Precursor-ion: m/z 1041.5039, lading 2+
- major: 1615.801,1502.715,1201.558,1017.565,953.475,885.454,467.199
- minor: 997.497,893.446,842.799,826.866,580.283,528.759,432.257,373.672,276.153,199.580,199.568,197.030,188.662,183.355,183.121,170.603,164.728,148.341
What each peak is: 276.153 -> y2, 432.257 -> y3, 467.199 -> b4, 580.283 -> b5, 1201.558 -> y10, 1502.715 -> y13, 1615.801 -> y14
Candidate: NTNHLSTISSTHQNDREK 0.90
Intensity explained: 41%; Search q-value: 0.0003; Source protein: Arrestin_C domain-containing protein (A0A3Q0KKE8); Position in protein: 4-21; Species: Schistosoma mansoni

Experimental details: Material from Schistosoma mansoni was analysed. Conditions of this sample: material: esophageal fragment; time: adult, 45 days after mouse infection. Enzyme used for proteolysis: trypsin.